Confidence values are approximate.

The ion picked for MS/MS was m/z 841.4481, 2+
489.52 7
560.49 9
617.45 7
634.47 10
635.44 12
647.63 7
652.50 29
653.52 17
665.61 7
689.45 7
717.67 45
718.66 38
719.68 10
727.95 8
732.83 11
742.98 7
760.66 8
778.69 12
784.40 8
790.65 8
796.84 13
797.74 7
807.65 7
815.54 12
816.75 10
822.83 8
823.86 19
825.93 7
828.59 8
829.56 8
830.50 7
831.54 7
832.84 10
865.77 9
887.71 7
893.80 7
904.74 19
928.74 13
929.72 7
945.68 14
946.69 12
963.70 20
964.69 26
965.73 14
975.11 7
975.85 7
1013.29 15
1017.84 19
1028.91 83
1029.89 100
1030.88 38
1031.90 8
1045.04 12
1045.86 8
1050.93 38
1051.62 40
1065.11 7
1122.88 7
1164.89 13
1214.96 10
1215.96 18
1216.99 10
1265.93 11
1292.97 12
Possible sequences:
- GFVITFINTEAVQSR, probability 90%
Modifications: none; Elemental formula: C76H120N20O23; Calculated monoisotopic mass: 1680.8835 Da; Precursor mass error: -1.1 ppm; Cleavages seen: 9 of 14
Annotation:
489.52 y4
560.49 y5
647.63 b6-H2O
665.61 b6
689.45 y6
760.66 b7-H2O
778.69 b7
790.65 y7
832.84 prec-H2O(2+)
887.71 y8-NH3
904.74 y8
975.85 b9-H2O
1017.84 y9
1122.88 b10
1164.89 y10
1265.93 y11
1292.97 b12

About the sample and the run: The material is from Selaginella moellendorffii. Sample details: run type: fraction series; material: green tissue; extract: native protein extract, size exclusion chromatography; fraction: SEC fraction 26. The proteins underwent trypsin digestion. Acquired on Orbitrap Fusion Lumos. Low-resolution MS/MS; allow 0.5 m/z on fragment masses.